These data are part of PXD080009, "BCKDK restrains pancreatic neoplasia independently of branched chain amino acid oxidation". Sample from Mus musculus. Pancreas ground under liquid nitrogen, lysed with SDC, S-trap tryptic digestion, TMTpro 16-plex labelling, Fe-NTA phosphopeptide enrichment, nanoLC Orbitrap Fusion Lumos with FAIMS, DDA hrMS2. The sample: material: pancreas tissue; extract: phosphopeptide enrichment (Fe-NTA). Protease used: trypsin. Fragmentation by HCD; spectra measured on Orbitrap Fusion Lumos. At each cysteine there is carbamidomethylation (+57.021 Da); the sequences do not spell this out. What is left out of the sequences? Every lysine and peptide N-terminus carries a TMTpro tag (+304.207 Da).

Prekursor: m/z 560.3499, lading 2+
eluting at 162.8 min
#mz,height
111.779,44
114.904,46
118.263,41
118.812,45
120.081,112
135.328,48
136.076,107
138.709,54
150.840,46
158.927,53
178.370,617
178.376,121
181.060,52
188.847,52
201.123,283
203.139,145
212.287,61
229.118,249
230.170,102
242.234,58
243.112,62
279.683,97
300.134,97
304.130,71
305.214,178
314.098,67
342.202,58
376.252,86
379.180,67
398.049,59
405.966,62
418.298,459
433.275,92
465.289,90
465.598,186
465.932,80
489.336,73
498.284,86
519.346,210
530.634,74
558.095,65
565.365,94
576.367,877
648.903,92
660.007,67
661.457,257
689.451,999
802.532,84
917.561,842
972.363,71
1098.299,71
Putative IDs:
* LTGLLDLA	98%
PTMs: only the fixed ones
Formula: C45[13C]7H91N9[15N]2O15
Calculated mass: 1118.6872 Da
Cleavages seen: 6 of 7
Neutral mass: 1118.685 Da
Residues the ladder does not order: L7-A8
What each peak is: int. LD-CO at 201.123; y2 at 203.139; int. LD at 229.118; whole tag at 305.214; int. LLD at 342.202; b1 at 418.298; b2 at 519.346; b3 at 576.367; a4 at 661.457; b4 at 689.451; b5 at 802.532; b6 at 917.561